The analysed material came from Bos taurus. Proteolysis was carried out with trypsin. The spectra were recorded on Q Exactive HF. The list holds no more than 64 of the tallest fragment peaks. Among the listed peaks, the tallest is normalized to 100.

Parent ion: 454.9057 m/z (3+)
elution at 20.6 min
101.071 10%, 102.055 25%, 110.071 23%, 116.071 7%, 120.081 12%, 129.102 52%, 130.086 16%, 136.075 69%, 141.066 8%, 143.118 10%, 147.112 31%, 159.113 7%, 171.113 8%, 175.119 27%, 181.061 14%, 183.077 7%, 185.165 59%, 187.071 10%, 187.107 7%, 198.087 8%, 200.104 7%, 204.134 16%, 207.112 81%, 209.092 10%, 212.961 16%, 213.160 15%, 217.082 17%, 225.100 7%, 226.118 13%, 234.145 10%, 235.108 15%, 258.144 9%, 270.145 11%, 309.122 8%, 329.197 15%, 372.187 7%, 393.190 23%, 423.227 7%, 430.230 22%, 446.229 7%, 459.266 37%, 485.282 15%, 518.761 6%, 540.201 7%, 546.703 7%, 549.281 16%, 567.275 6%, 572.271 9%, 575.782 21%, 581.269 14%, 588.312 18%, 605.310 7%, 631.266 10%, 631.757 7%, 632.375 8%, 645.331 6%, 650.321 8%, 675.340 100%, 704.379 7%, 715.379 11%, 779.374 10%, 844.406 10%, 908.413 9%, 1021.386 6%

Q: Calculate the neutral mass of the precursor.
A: With 1.00728 as the proton mass, (m/z − 1.00728) × 3 = 1361.695 Da.

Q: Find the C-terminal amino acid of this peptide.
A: Residue: arginine (R).

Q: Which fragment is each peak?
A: y1 = 175.119, y3 = 393.190, y5 = 549.281, y6 = 650.321, y7 = 779.374, y8 = 908.413, y9^2 = 518.761, y10^2 = 575.782, b2 = 213.160, y5-CH4SO = 485.282, y7-CH4SO = 715.379, y10-NH3^2 = 567.275, a2 = 185.165, immonium E = 102.055

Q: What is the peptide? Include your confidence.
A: LVNKEETGVAM[Oxidation]R [0.99]

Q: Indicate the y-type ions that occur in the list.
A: y1, y3, y5, y6, y7, y8, y9 and y10.

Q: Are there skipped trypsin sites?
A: Missed cleavage count: 1; located after K4.